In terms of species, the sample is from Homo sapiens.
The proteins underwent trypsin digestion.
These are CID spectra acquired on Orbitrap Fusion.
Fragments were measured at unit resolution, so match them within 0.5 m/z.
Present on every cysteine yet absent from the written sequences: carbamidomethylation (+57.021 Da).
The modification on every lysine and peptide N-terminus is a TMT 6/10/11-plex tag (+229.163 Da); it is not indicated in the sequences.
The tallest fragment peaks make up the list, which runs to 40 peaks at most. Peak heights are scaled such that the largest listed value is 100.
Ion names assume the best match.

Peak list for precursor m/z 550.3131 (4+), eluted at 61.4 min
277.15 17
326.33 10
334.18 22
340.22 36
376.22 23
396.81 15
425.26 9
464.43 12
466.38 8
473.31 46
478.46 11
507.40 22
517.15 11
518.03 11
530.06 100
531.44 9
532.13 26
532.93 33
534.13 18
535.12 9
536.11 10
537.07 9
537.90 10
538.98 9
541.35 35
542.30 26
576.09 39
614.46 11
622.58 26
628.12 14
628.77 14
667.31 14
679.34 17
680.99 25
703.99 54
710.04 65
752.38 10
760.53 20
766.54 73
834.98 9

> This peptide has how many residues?
It contains 14 residues.

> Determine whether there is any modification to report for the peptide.
None.

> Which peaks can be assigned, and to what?
376.22 (y1 +K) | 473.31 (y2 +P) | 667.31 (y4 +HG) | 334.18 (y4²⁺) | 622.58 (y8²⁺) | 703.99 (y9²⁺ +Y) | 760.53 (y10²⁺ +I) | 679.34 (b4) | 340.22 (b4²⁺) | 396.81 (b5²⁺ +I) | 478.46 (b6²⁺ +Y) | 628.77 (b8²⁺ +HY) | 710.04 (b9²⁺ +Y) | 766.54 (b10²⁺ +I) | 834.98 (b11²⁺ +H) | 576.09 (b12³⁺ +G) | 537.90 (b7-H2O²⁺)

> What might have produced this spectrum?
QLAHIYHYYIHGPK (confident)

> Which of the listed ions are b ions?
b4, b5, b6, b8, b9, b10, b11 and b12.